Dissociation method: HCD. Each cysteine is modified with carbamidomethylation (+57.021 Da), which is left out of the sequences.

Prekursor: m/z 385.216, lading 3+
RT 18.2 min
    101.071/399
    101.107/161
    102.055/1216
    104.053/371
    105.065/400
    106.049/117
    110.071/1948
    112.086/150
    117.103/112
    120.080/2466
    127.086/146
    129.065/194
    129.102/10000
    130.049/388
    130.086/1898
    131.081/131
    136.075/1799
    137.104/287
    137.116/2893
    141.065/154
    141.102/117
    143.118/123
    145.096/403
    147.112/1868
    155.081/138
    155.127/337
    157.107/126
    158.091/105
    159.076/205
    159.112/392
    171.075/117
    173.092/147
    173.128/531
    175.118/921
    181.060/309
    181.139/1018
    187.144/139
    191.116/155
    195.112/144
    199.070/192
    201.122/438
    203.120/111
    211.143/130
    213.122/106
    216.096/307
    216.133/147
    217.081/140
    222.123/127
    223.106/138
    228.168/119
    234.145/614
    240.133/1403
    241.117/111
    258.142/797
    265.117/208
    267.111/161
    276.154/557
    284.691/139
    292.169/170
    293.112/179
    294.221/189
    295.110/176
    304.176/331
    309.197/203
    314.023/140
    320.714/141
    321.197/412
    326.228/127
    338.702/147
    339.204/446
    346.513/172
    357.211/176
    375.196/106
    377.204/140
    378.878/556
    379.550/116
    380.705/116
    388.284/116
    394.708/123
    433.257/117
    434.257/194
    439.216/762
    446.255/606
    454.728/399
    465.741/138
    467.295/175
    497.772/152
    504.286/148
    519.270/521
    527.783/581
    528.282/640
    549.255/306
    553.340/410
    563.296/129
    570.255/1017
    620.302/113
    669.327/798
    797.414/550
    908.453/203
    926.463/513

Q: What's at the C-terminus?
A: K (lysine).

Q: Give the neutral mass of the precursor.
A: First m/z − 1.00728, then × 3: 1152.626 Da.

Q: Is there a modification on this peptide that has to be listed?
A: No, there is none to report.

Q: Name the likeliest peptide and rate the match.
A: VKEKVMYEK (0.90)

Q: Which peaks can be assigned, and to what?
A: [(101.107, "Imm-K"), (102.055, "Imm-E"), (104.053, "Imm-M"), (129.102, "y1-H2O"), (130.086, "y1-NH3"), (136.075, "Imm-Y"), (147.112, "y1"), (211.143, "b2-NH3"), (228.168, "b2"), (258.142, "y2-H2O"), (276.154, "y2"), (339.204, "b3-H2O"), (357.211, "b3"), (439.216, "y3"), (454.728, "y7-H2O(2+)"), (467.295, "b4-H2O"), (519.270, "y8-NH3(2+)"), (527.783, "y8(2+)"), (528.282, "y8(2+) M+1"), (570.255, "y4"), (669.327, "y5"), (797.414, "y6"), (908.453, "y7-H2O"), (926.463, "y7")]

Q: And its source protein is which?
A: Tubulin-specific chaperone A (TBCA, O75347), residues 20 to 28.

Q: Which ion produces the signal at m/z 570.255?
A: That peak, m/z 570.255, is y4: the last 4 residues (MYEK), charge 1+.

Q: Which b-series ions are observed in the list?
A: b2 and b3.